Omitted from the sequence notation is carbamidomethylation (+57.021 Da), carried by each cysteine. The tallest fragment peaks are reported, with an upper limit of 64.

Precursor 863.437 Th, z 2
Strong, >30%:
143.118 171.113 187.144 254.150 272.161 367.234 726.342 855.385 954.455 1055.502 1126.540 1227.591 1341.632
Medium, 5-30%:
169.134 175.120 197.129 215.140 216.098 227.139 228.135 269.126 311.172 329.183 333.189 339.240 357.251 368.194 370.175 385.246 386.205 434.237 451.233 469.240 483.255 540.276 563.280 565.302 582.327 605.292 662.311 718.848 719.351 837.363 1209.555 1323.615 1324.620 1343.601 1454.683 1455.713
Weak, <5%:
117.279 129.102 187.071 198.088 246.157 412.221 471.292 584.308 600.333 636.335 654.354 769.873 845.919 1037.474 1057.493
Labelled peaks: 175.120 y1 | 246.157 y2 | 333.189 y3 | 434.237 y4 | 563.280 y5 | 726.342 y6 | 855.385 y7 | 954.455 y8 | 1055.502 y9 | 1126.540 y10 | 1227.591 y11 | 1341.632 y12 | 171.113 b2 | 272.161 b3 | 385.246 b4 | 600.333 b6 | 605.292 y11-H2O++ | 1323.615 y12-H2O | 662.311 y12-H2O++ | 719.351 y13-NH3++ | 769.873 y14-NH3++ | 254.150 b3-H2O | 367.234 b4-H2O | 582.327 b6-H2O | 654.354 b7-NH3 | 143.118 a2 | 357.251 a4 | 187.144 int IT-CO | 197.129 int IT-H2O | 198.088 int NT-H2O | 215.140 int IT | 216.098 int NT | 228.135 int IN | 311.172 int TIN-H2O | 329.183 int TIN | 1324.620 y12-H2O isotope
Call: GITINTATVEYETSAR, 0.99
Elemental formula: C73H120N20O28 | Monoisotopic mass: 1724.8581 Da | Share of listed intensity explained: 85% | Residues whose order the peaks leave open: G1-I2

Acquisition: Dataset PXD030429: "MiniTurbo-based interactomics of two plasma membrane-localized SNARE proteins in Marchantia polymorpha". The sample originates from Marchantia polymorpha. The protease used was trypsin. Spectra were acquired by HCD fragmentation; the instrument was Q Exactive.